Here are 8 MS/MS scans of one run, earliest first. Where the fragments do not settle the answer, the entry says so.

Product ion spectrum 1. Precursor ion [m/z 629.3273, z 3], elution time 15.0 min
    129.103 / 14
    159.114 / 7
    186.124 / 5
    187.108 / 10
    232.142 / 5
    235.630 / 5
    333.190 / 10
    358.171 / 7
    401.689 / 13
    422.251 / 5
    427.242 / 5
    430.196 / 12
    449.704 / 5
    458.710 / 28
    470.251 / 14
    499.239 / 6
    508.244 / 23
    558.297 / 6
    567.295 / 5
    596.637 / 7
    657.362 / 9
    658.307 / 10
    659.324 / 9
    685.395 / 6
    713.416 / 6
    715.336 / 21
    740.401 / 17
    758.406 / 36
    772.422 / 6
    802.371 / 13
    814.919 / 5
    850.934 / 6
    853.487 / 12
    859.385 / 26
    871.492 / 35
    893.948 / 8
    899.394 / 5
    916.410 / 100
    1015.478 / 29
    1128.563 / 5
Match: VSAGKDVTIVGGSGGMHTGR - confident
PTMs: none
Elemental formula: C77H132N26O27S
Precursor neutral mass: 1884.960 Da
Stretches of unproven order: G4-D6, G15-M16, G19-R20
Labelled peaks: 232.14 y(2), 333.19 y(3), 470.25 y(4), 235.63 y(4)++, 658.31 y(6), 715.34 y(7), 358.17 y(7)++, 802.37 y(8), 401.69 y(8)++, 859.39 y(9), 430.20 y(9)++, 916.41 y(10), 458.71 y(10)++, 1015.48 y(11), 508.24 y(11)++, 1128.56 y(12), 814.92 y(17)++, 567.30 y(18)+++, 893.95 y(19)++, 187.11 b(2), 558.30 b(6), 657.36 b(7), 758.41 b(8), 871.49 b(9), 899.39 y(10)-NH3, 449.70 y(10)-H2O++, 499.24 y(11)-H2O++, 740.40 b(8)-H2O, 853.49 b(9)-H2O, 427.24 b(9)-H2O++, 159.11 a(2), 186.12 internal-GK

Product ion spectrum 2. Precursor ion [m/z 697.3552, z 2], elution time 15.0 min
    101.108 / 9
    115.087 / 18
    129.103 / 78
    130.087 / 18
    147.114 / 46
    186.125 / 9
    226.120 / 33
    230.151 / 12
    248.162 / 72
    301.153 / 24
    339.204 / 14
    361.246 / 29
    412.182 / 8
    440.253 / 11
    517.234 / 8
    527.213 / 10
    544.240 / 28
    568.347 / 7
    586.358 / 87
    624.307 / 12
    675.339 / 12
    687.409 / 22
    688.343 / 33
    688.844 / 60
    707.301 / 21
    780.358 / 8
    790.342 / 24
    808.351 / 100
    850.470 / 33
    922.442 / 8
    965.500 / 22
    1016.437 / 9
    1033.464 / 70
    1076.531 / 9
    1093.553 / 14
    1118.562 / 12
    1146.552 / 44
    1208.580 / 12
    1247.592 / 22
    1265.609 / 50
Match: KGDQDYTPQLTK - confident
PTMs: none
Elemental formula: C60H96N16O22
Precursor neutral mass: 1392.696 Da
Stretches of unproven order: P8-Q9
Labelled peaks: 147.11 y(1), 248.16 y(2), 361.25 y(3), 586.36 y(5), 687.41 y(6), 850.47 y(7), 965.50 y(8), 1093.55 y(9), 1208.58 y(10), 1265.61 y(11), 186.13 b(2), 301.15 b(3), 544.24 b(5), 707.30 b(6), 808.35 b(7), 1033.46 b(9), 517.23 b(9)++, 1146.55 b(10), 1247.59 b(11), 624.31 b(11)++, 129.10 y(1)-H2O, 130.09 y(1)-NH3, 230.15 y(2)-H2O, 568.35 y(5)-H2O, 1076.53 y(9)-NH3, 412.18 b(4)-NH3, 527.21 b(5)-NH3, 790.34 b(7)-H2O, 1016.44 b(9)-NH3, 101.11 a(1), 780.36 a(7), 688.34 prec-H2O++, 688.84 prec-NH3++, 226.12 internal-PQ, 339.20 internal-PQL, 440.25 internal-TPQL

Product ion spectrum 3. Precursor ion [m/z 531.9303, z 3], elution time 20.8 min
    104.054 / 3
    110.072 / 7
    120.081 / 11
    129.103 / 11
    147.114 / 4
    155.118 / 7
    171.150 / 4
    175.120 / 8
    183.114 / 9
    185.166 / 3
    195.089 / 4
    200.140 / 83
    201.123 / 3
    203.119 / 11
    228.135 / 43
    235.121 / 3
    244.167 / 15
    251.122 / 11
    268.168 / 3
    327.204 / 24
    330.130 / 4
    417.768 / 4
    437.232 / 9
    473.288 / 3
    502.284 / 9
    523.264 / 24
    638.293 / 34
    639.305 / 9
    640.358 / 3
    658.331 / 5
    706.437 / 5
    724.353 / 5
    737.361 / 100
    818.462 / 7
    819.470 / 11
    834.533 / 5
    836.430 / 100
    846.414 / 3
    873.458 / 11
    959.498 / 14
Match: FMEEALPHHPVMR - fairly confident
PTMs: none
Elemental formula: C71H108N20O18S2
Precursor neutral mass: 1592.769 Da
Stretches of unproven order: F1-M2, E3-L6, P7-H9, V11-M12
Labelled peaks: 175.12 y(1), 203.12 y(3)++, 502.28 y(4), 873.46 y(7), 437.23 y(7)++, 658.33 y(11)++, 251.12 a(2), 104.05 Imm-M, 110.07 Imm-H, 120.08 Imm-F

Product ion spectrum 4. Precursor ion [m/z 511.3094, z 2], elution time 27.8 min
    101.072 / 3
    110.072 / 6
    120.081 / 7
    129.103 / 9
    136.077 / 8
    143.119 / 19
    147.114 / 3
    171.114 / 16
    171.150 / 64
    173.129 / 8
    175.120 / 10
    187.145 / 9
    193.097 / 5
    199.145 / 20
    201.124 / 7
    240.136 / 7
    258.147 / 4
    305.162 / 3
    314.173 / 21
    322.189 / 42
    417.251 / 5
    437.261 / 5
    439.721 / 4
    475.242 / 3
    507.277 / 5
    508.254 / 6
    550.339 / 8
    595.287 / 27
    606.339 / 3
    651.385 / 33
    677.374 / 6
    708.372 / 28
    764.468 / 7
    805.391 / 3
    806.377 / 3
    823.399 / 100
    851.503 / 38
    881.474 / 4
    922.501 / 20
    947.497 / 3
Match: VASITLYVR - confident
PTMs: none
Elemental formula: C47H80N12O13
Precursor neutral mass: 1020.604 Da
Stretches of unproven order: V1-A2, L6-V8
Labelled peaks: 175.12 y(1), 550.34 y(4), 651.39 y(5), 764.47 y(6), 851.50 y(7), 171.11 b(2), 258.15 b(3), 417.25 y(7)-H2O++, 240.14 b(3)-H2O, 143.12 a(2), 136.08 Imm-Y
Probable co-eluting peptide: VVDLSADFR [z=2] - 199.15 b(2), 314.17 b(3), 322.19 y(2), 508.25 y(4), 595.29 y(5), 708.37 y(6), 823.40 y(7)

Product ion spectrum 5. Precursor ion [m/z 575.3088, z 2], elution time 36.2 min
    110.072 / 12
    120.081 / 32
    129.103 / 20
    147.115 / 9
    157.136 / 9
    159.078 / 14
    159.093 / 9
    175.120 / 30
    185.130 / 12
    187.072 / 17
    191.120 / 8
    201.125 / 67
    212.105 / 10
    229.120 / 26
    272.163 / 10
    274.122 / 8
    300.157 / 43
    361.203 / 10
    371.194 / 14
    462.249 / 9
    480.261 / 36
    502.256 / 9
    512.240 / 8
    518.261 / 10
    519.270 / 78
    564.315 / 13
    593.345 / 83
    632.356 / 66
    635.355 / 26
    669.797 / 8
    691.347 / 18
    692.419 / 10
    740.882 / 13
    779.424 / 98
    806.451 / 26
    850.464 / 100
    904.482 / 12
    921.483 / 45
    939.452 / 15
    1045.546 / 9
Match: ADIAFIGTWR - confident
PTMs: none
Elemental formula: C54H80N14O14
Precursor neutral mass: 1148.603 Da
Stretches of unproven order: A1-D2
Labelled peaks: 175.12 y(1), 361.20 y(2), 462.25 y(3), 519.27 y(4), 632.36 y(5), 779.42 y(6), 850.46 y(7), 187.07 b(2), 300.16 b(3), 371.19 b(4), 518.26 b(5), 159.08 a(2), 272.16 a(3), 157.14 internal-IA-CO, 185.13 internal-IA, 201.13 internal-DI-CO, 229.12 internal-DI, 120.08 Imm-F, 159.09 Imm-W

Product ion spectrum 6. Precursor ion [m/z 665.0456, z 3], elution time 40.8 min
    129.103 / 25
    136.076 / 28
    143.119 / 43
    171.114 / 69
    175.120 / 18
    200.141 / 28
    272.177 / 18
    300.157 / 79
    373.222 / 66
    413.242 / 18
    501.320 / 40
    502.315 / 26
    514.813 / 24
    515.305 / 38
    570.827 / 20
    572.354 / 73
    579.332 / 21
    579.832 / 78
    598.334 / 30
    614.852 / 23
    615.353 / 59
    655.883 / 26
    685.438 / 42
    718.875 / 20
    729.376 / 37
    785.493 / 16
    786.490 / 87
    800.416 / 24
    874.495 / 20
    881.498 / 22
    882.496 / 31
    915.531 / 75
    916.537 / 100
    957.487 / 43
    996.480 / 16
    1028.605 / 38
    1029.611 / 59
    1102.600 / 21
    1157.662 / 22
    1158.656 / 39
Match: RGFFGQIGTMLALNALKR - tentative
Precursor neutral mass: 1992.115 Da
Labelled peaks: 175.12 y(1), 785.49 y(7), 1029.61 y(9), 200.14 y(3)-NH3++, 881.50 y(16)-H2O++

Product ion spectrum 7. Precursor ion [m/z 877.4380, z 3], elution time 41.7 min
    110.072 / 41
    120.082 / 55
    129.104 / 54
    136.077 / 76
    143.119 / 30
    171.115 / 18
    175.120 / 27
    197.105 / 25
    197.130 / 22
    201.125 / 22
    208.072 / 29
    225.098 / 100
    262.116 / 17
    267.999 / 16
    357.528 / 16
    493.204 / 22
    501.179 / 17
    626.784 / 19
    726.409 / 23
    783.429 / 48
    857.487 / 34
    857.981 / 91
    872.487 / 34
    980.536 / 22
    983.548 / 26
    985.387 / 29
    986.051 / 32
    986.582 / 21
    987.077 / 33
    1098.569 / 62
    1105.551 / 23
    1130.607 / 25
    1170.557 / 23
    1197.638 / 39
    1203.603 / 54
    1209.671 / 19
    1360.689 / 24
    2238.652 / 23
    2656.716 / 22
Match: SHPTFGGDADLATYVDSLGPHLGFR - fairly confident
PTMs: none
Elemental formula: C118H172N32O37
Precursor neutral mass: 2629.292 Da
Stretches of unproven order: S1-H2, P3-D10, L11-T13, S17-L18, P20-F24
Labelled peaks: 175.12 y(1), 726.41 y(6), 783.43 y(7), 983.55 y(9), 1098.57 y(10), 1197.64 y(11), 1360.69 y(12), 1203.60 y(23)++, 225.10 b(2), 985.39 b(10), 493.20 b(10)++, 626.78 b(13)-H2O++, 197.11 a(2), 143.12 internal-LG-CO, 171.12 internal-LG, 201.13 internal-SL, 262.12 internal-FGG, 110.07 Imm-H, 120.08 Imm-F, 136.08 Imm-Y

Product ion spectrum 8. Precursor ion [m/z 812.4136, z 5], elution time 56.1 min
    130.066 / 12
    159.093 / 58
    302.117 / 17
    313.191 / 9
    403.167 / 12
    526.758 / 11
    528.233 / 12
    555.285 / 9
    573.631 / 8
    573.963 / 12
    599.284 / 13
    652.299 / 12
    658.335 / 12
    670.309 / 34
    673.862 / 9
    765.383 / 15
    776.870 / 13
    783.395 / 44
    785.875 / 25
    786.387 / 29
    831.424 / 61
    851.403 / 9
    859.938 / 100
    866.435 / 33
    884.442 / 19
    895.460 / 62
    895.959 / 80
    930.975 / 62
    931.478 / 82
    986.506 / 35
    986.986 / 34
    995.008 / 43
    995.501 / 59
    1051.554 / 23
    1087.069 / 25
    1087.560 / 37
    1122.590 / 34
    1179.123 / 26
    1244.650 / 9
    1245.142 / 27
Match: TPDDVAALTWDSANLMLAALQAAGPMSGDLAKDREALMK - fairly confident
PTMs: none
Elemental formula: C174H285N47O58S3
Precursor neutral mass: 4057.032 Da
Stretches of unproven order: T1-V5, W10-L15, P25-S27, G28-K39
Labelled peaks: 673.86 y(12)++, 831.42 y(15)++, 859.94 y(16)++, 573.63 y(16)+++, 895.46 y(17)++, 930.98 y(18)++, 995.01 y(19)++, 1051.55 y(20)++, 1087.07 y(21)++, 1122.59 y(22)++, 1179.12 y(23)++, 1244.65 y(24)++, 528.23 b(5), 670.31 b(7), 783.40 b(8), 884.44 b(9), 986.51 y(19)-NH3++, 652.30 b(7)-H2O, 765.38 b(8)-H2O, 866.44 b(9)-H2O, 302.12 internal-WD, 313.19 internal-ALQ, 403.17 internal-TWD, 159.09 Imm-W, 573.96 y(16)+++ iso1, 895.96 y(17)++ iso1, 931.48 y(18)++ iso1

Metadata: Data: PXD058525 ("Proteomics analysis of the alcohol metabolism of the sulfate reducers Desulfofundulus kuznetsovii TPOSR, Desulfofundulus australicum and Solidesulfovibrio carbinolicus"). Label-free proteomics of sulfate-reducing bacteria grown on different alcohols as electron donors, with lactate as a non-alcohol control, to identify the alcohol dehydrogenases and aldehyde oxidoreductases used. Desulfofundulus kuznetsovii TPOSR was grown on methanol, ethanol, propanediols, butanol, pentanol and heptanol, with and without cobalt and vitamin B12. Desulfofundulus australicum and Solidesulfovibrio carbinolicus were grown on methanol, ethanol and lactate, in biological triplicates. Experimental condition: material: cells; genotype: wild type; treatment: electron donor: methanol; dose: 20 mM; medium: sulfate basal medium with cobalt and vitamin B12; time: mid-exponential phase. Digestion enzyme: trypsin. MS/MS on Orbitrap Exploris 480, fragmentation by HCD.